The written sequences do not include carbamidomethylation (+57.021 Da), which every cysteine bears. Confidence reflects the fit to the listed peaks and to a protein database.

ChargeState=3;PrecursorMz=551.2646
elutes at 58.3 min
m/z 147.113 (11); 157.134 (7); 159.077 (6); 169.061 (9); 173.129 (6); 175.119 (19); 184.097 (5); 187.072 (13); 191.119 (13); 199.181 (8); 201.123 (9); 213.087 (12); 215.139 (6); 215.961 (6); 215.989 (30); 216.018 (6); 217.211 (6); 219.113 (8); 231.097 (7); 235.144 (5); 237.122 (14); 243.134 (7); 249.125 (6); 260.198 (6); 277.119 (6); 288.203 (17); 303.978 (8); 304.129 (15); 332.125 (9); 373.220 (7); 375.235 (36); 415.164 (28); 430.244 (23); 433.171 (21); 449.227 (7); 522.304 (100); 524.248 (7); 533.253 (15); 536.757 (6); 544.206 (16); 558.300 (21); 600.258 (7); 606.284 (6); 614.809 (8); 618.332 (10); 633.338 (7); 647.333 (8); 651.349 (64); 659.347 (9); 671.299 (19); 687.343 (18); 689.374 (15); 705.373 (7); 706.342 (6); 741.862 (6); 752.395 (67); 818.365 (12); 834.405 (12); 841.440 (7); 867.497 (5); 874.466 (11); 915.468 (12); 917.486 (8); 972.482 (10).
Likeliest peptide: APGSASEAFFEQGPTR (99%)
Matched intensity: 15% | Bonds covered: 8 of 15 | Protein match: ferroxidase (CP, A0A3Q1NJB1) | Protein's organism: Bos taurus | Measured neutral mass: 1650.772 Da
Explained peaks:
175.119 → y1
373.220 → y3
430.244 → y4
558.300 → y5
600.258 → b7
671.299 → b8
687.343 → y6
818.365 → b9
834.405 → y7
Another precursor seems to contribute: EGYTEFSLR (2+, m/z 551.26): b2 187.072, y2 288.203, y3 375.235, y4 522.304, y5 651.349, y6 752.395, y8 972.482

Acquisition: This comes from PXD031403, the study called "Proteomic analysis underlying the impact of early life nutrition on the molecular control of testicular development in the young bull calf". The sample was obtained from Bos taurus. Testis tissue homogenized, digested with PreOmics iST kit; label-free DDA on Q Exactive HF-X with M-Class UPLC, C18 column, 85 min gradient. Experimental condition: material: testes parenchyma. Enzyme used for proteolysis: trypsin. The fragmentation method was HCD.